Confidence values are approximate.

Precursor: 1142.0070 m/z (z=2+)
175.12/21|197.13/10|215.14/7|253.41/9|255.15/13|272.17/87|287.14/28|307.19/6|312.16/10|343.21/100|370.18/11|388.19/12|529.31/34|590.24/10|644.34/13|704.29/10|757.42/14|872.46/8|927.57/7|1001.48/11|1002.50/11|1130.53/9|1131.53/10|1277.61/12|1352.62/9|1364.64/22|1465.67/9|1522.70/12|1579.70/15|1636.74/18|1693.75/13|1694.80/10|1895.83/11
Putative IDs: {"[+42.0106]-MLTDSGGGGTSFEEDLDSVAPR": "fairly high, 90%"}
Modified residues: acetylation on the N-terminus; Formula: C94H147N25O39S; Calculated monoisotopic mass: 2282.0009 Da; Mass error: -0.6 ppm; Intensity explained: 89%; Bond coverage: 18 of 21; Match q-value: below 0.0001; Source protein: Ankyrin repeat and KH domain containing 1 (Ankhd1, E9PUR0); Neutral mass: 2281.999 Da; Residues whose order the peaks leave open: M1-L2, D4-S5, S18-V19
Assigned peaks: 343.21 y3 | 272.17 y2 | 529.31 y5 | 287.14 b2 | 1364.64 y12 | 175.12 y1 | 1636.74 y16 | 1579.70 y15 | 757.42 y7 | 255.15 y2-NH3 | 1693.75 y17 | 644.34 y6 | 1277.61 y11 | 1522.70 y14 | 388.19 b3 | 1895.83 y19 | 1001.48 y9 | 370.18 b3-H2O | 197.13 LT-H2O internal | 704.29 b7 | 1131.53 y10 iso1 | 590.24 b5 | 1465.67 y13 | 1130.53 y10 | 872.46 y8 | 215.14 LT internal

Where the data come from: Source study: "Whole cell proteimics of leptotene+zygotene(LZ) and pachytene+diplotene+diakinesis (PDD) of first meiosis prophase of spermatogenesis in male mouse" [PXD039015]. The sample originates from Mus musculus. Cleavage enzyme: trypsin. MS instrument: Q Exactive Plus | fragmentation: HCD.